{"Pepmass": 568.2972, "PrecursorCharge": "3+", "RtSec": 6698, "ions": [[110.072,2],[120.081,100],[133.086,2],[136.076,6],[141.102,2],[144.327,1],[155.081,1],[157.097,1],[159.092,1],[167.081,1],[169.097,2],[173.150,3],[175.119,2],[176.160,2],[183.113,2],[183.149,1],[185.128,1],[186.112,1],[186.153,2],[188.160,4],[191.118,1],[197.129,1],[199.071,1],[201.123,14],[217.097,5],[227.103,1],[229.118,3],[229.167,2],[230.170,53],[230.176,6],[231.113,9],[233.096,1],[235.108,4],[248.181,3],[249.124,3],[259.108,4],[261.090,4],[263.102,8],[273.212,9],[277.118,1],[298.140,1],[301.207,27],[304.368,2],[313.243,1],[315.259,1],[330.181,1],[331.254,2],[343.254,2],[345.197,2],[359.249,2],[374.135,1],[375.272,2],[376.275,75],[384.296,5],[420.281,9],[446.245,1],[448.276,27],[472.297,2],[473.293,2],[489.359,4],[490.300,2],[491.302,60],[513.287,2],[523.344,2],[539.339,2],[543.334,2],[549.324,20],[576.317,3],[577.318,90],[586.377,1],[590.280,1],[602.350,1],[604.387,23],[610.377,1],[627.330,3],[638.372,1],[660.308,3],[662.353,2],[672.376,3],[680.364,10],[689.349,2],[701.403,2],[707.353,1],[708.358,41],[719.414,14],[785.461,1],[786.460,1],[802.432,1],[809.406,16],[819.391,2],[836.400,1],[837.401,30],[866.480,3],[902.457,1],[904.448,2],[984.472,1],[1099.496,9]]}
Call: (+229.16)-AFEMEFDLDK(+229.16) - 0.99
PTMs: a TMT 6/10/11-plex tag on the N-terminus and a TMT 6/10/11-plex tag on K10
Chemical formula: C72[13C]8H121N13[15N]2O23S
Share of listed intensity explained: 83%
Observed mass: 1701.870 Da
Labelled peaks: 120.081 is F immonium, 201.123 is internal DL-CO, 229.118 is internal DL, 230.170 is whole tag, 233.096 is internal EM-CO, 235.108 is internal FD-CO, 249.124 is internal FE-CO, 259.108 is internal FE-H2O, 261.090 is internal EM, 263.102 is internal FD, 273.212 is a1, 277.118 is internal FE, 301.207 is b1, 359.249 is y1-NH3, 376.275 is y1, 420.281 is a2, 448.276 is b2, 473.293 is y2-H2O, 491.302 is y2, 549.324 is a3, 577.318 is b3, 586.377 is y3-H2O, 604.387 is y3, 680.364 is a4, 701.403 is y4-H2O, 708.358 is b4, 719.414 is y4, 809.406 is a5, 819.391 is b5-H2O, 837.401 is b5, 866.480 is y5, 984.472 is b6, 1099.496 is b7
Likely interfering peptide: (+229.16)-LEAELGNM(+15.99)QGLVEDFK(+229.16), 4+, precursor 567.56. Ions: 472.297 is b2, 523.344 is y2, 543.334 is b3, 638.372 is y3, 672.376 is b4, 785.461 is b5

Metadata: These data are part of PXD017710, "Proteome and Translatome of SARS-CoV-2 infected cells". Biological source: Homo sapiens. Conditions of this sample: run type: fraction series; material: cells; fraction: 4. The protease used was trypsin. The mass spectrometer used was Q Exactive HF, with HCD as the fragmentation method.